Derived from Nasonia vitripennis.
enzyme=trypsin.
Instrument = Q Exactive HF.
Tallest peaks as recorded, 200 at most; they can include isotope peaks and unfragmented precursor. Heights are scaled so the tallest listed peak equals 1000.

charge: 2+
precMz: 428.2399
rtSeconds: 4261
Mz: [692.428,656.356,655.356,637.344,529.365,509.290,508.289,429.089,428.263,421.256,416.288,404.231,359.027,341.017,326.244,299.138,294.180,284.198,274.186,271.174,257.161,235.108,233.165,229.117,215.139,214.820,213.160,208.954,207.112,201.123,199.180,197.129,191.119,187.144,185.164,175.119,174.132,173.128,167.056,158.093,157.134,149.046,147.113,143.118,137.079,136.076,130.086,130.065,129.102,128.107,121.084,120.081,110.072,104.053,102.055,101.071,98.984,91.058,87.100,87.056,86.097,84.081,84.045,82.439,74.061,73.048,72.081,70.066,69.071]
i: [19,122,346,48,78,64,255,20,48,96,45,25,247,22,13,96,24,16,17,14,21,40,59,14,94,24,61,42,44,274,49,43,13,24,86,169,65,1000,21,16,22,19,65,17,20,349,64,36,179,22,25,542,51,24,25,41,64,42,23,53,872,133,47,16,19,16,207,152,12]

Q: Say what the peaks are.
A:
y1: 175.119
y2: 274.186
y3: 421.256
y4: 508.289
y5: 655.356
b2: 201.123
y1-NH3: 158.093
y2-NH3: 257.161
y3-NH3: 404.231
y5-H2O: 637.344
a2: 173.128
int. FS-CO: 207.112
int. FS: 235.108
imm V: 72.081
imm L/I: 86.097
imm F: 120.081
imm L/I isotope: 87.100
imm F isotope: 121.084
a2 isotope: 174.132
y4 isotope: 509.290
y5 isotope: 656.356

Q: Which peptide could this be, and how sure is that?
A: SLFSFVR
How sure: 99%

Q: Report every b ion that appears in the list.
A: b2.

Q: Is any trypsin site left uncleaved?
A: No missed cleavages.

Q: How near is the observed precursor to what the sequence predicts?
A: We calculate m/z 428.2398, so the error is +0.2 ppm.

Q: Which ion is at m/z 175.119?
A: The signal at m/z 175.119 is annotated y1: the last residue (R), charge 1+.